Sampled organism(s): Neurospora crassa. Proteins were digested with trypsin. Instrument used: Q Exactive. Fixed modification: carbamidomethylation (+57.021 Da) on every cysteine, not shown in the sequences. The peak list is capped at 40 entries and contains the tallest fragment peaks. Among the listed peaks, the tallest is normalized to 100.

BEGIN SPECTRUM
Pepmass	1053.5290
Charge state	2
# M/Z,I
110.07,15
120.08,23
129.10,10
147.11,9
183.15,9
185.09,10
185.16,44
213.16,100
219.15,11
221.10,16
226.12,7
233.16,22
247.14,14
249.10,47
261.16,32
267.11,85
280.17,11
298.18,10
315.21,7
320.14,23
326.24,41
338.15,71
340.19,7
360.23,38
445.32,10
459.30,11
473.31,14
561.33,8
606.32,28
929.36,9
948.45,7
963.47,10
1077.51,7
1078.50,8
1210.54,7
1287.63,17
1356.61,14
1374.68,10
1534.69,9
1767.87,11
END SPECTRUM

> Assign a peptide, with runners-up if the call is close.
IVIFVCSPIEEEESDLVK, probability 0.90

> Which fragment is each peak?
120.08 (imm(F)), 129.10 (y1-H2O), 147.11 (y1), 185.16 (a2), 213.16 (b2), 280.17 (int. SPI-H2O), 298.18 (int. SPI), 326.24 (b3), 340.19 (int. PIE), 360.23 (int. VIF), 445.32 (a4), 459.30 (int. VIFV), 473.31 (b4), 561.33 (y5), 948.45 (y8), 1077.51 (y9), 1078.50 (y9 iso1), 1287.63 (y11), 1374.68 (y12), 1534.69 (y13)

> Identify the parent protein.
26S proteasome regulatory subunit S5A (rpn-10, Q1K946), residues 112 to 129.

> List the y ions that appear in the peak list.
y1, y5, y8, y9, y11, y12 and y13.

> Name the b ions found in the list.
b2, b3 and b4.

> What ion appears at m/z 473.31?
The ion at m/z 473.31 is b4, corresponding to the first 4 residues (IVIF), charge 1+.